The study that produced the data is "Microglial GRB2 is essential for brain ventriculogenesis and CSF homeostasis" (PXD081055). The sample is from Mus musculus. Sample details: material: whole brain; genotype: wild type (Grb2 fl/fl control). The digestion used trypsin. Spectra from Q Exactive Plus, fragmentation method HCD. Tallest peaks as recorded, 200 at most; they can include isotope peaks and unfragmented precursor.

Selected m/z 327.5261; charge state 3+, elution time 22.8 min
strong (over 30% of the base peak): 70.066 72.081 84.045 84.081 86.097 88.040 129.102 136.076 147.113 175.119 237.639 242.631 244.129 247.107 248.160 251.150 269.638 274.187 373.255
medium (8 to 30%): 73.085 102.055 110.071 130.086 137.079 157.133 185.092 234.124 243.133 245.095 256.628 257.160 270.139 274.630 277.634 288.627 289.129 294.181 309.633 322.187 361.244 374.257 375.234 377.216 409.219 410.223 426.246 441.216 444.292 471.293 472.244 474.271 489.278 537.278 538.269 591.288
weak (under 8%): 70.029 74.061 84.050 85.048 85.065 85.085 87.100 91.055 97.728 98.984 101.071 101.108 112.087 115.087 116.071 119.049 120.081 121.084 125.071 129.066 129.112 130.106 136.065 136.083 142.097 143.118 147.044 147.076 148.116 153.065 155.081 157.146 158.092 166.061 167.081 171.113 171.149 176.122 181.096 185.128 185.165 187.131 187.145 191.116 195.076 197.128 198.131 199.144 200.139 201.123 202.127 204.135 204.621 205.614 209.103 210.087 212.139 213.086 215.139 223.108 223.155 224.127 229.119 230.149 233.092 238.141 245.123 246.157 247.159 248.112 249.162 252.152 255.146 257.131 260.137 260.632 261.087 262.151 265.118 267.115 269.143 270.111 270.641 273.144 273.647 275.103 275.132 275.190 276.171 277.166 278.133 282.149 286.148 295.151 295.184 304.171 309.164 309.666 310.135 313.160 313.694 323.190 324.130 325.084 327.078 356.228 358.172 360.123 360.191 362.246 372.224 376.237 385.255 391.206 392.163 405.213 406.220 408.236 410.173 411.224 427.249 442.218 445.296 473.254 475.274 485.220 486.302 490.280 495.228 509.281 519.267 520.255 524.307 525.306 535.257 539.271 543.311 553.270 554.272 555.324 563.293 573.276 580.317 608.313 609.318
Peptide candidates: {"IHASQAVVR": 0.99}
Modified residues: none | Elemental formula: C42H73N15O12 | Share of listed intensity explained: 34% | Cleavages seen: 7 of 8 | Source protein: Cell adhesion molecule 4 (Cadm4, Q8R464) | Residues: 228-236 | Taxon: Mus musculus | Precursor neutral mass: 979.556 Da | Order not fixed by the main ion series: I1-H2
Annotation: y1 = 175.119; y2 = 274.187; y3 = 373.255; y3(2+) = 187.131; y4 = 444.292; b2 = 251.150; b3 = 322.187; b4 = 409.219; b5 = 537.278; b5(2+) = 269.143; b6 = 608.313; y1-NH3 = 158.092; y2-NH3 = 257.160; y3-NH3 = 356.228; y5-NH3 = 555.324; b4-H2O = 391.206; b5-H2O = 519.267; b5-NH3 = 520.255; b5-H2O(2+) = 260.137; b5-NH3(2+) = 260.632; b6-NH3 = 591.288; a2 = 223.155; a5 = 509.281; a6 = 580.317; internal ASQA = 358.172; immonium V = 72.081; immonium Q-NH3 = 84.045; immonium L/I = 86.097; immonium Q = 101.071; immonium H = 110.071; immonium R-NH3 = 112.087; immonium R = 129.112; immonium V M+1 = 73.085; immonium Q-NH3 M+1 = 85.048; immonium L/I M+1 = 87.100; y1 M+1 = 176.122; b2 M+1 = 252.152; b3 M+1 = 323.190; y3 M+1 = 374.257; y4 M+1 = 445.296; b6 M+1 = 609.318